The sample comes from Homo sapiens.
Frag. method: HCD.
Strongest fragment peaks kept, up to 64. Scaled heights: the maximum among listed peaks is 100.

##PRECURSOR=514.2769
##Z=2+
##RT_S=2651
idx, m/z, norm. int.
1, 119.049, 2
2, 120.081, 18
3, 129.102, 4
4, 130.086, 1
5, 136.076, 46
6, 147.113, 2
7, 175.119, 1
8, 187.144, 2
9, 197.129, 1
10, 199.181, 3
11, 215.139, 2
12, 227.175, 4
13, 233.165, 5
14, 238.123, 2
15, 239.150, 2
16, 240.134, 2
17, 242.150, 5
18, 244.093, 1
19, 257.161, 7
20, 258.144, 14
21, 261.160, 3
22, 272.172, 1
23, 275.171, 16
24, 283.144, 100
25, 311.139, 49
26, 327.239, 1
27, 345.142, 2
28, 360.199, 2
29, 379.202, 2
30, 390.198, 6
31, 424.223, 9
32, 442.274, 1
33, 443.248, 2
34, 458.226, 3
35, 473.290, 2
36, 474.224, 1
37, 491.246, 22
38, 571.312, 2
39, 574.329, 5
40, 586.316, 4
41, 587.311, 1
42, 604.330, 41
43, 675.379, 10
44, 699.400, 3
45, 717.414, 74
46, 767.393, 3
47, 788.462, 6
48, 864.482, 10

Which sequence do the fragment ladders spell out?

Given a precursor m/z of 514.2769 and a charge of 2+, the neutral mass equals 1026.539 Da.

y ladder, starting at 19.018 for water plus a proton, read from the C-terminus:
y1 147.113: +128.095 = K
y2 275.171: +128.058 = Q
y3 390.198: +115.027 = D
y4 491.246: +101.048 = T
y5 604.330: +113.084 = L/I
y6 717.414: +113.084 = L/I
y7 864.482: +147.068 = F
From: last y ion; to: whole peptide (MH+); difference: 163.06 = Y

b ladder, read from the N-terminal end, beginning with a proton (1.007):
b2 311.139: +310.132 = a mass that would fit F + Y
b3 424.223: +113.084 = L/I

Peptide match YFILTDQK; calc. mass 1026.539 Da. The steps do not tell L from I, so the letters chosen there are not shown by the ladders.

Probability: 0.99
Matched peaks: [(147.113, "y1"), (275.171, "y2"), (390.198, "y3"), (491.246, "y4"), (604.330, "y5"), (717.414, "y6"), (864.482, "y7"), (311.139, "b2"), (424.223, "b3"), (129.102, "y1-H2O"), (130.086, "y1-NH3"), (257.161, "y2-H2O"), (258.144, "y2-NH3"), (474.224, "y4-NH3"), (586.316, "y5-H2O"), (699.400, "y6-H2O"), (283.144, "a2"), (187.144, "LT-CO internal"), (197.129, "LT-H2O internal"), (199.181, "IL-CO internal"), (215.139, "LT internal"), (227.175, "IL internal"), (233.165, "FI-CO internal"), (244.093, "DQ internal"), (261.160, "FI internal"), (345.142, "TDQ internal"), (443.248, "ILTD internal"), (458.226, "LTDQ internal"), (120.081, "immonium F"), (136.076, "immonium Y")]